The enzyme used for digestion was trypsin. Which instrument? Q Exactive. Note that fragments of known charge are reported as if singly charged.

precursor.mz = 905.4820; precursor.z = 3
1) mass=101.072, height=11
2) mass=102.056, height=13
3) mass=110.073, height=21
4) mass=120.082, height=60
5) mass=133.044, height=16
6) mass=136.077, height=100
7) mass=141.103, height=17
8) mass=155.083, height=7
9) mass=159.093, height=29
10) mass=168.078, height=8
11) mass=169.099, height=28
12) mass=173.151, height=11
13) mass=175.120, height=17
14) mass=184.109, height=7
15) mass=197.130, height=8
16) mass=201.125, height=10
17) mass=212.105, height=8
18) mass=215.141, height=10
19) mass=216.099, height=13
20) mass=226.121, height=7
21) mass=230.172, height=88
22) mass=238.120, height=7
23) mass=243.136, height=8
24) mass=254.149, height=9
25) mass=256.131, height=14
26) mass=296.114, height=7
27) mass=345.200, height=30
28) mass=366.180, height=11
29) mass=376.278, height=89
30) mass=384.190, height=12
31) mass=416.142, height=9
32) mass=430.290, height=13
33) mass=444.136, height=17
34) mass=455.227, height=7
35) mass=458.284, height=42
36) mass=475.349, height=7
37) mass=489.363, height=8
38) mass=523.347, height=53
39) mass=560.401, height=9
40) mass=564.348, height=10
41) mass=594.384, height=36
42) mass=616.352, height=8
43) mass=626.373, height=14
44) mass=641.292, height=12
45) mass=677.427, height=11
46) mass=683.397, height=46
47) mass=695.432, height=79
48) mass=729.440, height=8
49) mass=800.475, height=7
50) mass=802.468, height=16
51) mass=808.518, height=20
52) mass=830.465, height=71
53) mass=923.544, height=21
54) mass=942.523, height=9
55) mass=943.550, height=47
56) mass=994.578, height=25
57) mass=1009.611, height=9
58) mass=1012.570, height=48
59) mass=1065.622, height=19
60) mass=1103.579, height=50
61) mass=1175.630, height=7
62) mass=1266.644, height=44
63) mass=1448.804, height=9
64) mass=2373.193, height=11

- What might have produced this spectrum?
  [TMT6plex]-DIPAGFLC[Carbamidomethyl]YPASQAADITAFK[TMT6plex] 99%

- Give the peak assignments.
  101.07 immonium Q; 120.08 immonium F; 133.04 immonium C(cam); 136.08 immonium Y; 141.10 internal-PA-CO; 169.10 internal-PA; 197.13 internal-IT-H2O; 215.14 internal-IT; 216.10 internal-SQ; 226.12 internal-PAG; 230.17 intact tag; 238.12 internal-PAS-H2O; 256.13 internal-PAS; 345.20 b1; 376.28 y1; 384.19 internal-PASQ; 430.29 a2; 455.23 internal-PASQA; 458.28 b2; 523.35 y2; 594.38 y3; 626.37 b4; 677.43 y4-H2O; 683.40 b5; 695.43 y4; 802.47 a6; 808.52 y5; 830.47 b6; 923.54 y6; 943.55 b7; 994.58 y7; 1065.62 y8; 1103.58 b8; 1266.64 b9; 1448.80 y12

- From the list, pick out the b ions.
  b1, b2, b4, b5, b6, b7, b8 and b9.